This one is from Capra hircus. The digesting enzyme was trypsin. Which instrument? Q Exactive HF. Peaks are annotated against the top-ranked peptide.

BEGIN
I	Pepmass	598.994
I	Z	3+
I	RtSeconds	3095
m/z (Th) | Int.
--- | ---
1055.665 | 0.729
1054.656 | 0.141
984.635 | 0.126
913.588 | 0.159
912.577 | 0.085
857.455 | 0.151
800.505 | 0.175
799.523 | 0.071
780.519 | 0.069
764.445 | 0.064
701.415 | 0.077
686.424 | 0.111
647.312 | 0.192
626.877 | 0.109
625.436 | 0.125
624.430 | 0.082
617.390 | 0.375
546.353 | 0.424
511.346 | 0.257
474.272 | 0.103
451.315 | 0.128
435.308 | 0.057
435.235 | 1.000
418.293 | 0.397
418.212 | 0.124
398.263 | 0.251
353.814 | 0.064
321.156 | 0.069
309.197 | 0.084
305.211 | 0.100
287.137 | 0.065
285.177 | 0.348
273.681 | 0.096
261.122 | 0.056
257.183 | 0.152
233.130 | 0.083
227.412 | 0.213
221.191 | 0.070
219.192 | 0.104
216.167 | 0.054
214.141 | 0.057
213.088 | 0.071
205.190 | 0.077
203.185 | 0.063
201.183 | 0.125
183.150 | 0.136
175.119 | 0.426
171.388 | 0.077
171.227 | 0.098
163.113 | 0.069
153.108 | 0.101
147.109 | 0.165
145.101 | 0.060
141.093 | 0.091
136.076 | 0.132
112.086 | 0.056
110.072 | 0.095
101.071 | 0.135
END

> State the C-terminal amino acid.
Arginine, written R.

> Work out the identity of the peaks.
175.12 → y1
435.24 → y3
647.31 → y5
857.46 → y7
418.29 → b1
546.35 → b2
617.39 → b3
321.16 → y2-17
418.21 → y3-17
101.07 → Imm-Q
112.09 → Imm-R-17
136.08 → Imm-Y
305.21 → tag ion

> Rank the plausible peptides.
[iTRAQ8plex]-LQAFSSPLPDPYR 0.99

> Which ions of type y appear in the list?
y1, y3, y5 and y7.

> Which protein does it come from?
Heparan-sulfate 6-O-sulfotransferase (HS6ST2, A0A452DY91), residues 183 to 195.

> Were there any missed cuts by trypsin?
No missed sites.